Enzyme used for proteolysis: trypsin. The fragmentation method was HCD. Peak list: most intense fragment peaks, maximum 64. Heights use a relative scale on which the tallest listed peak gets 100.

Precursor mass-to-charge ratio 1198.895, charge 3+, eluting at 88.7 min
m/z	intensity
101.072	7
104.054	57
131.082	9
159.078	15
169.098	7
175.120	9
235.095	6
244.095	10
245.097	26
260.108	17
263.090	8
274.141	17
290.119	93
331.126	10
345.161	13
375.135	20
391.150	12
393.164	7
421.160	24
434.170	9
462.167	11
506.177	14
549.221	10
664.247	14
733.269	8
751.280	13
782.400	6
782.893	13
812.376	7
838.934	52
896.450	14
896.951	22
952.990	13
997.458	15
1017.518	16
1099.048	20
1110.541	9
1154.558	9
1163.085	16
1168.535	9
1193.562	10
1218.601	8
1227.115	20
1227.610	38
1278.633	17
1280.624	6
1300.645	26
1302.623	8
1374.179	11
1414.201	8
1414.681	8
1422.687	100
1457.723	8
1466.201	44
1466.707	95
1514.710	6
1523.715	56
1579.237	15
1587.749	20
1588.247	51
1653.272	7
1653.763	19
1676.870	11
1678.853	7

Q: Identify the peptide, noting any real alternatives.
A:
1. SAMMQDSPFFQQYELDLREPALGQGSFSVC(cam)R	confident, 99%

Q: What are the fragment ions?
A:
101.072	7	immonium Q
104.054	57	immonium M
131.082	9	a2
159.078	15	b2
169.098	7	internal PA
175.120	9	y1
235.095	6	internal MM-CO
244.095	10	internal QD
245.097	26	unassigned
260.108	17	internal MQ
263.090	8	internal MM
274.141	17	unassigned
290.119	93	b3
331.126	10	internal QDS
345.161	13	unassigned
375.135	20	internal MQD
391.150	12	internal MMQ
393.164	7	a4
421.160	24	b4
434.170	9	unassigned
462.167	11	internal MQDS
506.177	14	internal MMQD
549.221	10	b5
664.247	14	b6
733.269	8	b7-H2O
751.280	13	b7
782.400	6	y14^2+
782.893	13	unassigned
812.376	7	y7
838.934	52	y15^2+
896.450	14	y16^2+
896.951	22	y16^2+ isotope
952.990	13	y17^2+
997.458	15	y9
1017.518	16	y18^2+
1099.048	20	y19^2+
1110.541	9	y10
1154.558	9	y20-NH3^2+
1163.085	16	y20^2+
1168.535	9	unassigned
1193.562	10	unassigned
1218.601	8	y21-NH3^2+
1227.115	20	y21^2+
1227.610	38	y21^2+ isotope
1278.633	17	y12
1280.624	6	unassigned
1300.645	26	y22^2+
1302.623	8	unassigned
1374.179	11	y23^2+
1414.201	8	y24-NH3^2+
1414.681	8	unassigned
1422.687	100	y24^2+
1457.723	8	y25-NH3^2+
1466.201	44	y25^2+
1466.707	95	y25^2+ isotope
1514.710	6	y26-H2O^2+
1523.715	56	y26^2+
1579.237	15	y27-NH3^2+
1587.749	20	y27^2+
1588.247	51	y27^2+ isotope
1653.272	7	y28^2+
1653.763	19	y28^2+ isotope
1676.870	11	y15
1678.853	7	unassigned

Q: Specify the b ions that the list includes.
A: b2, b3, b4, b5, b6 and b7.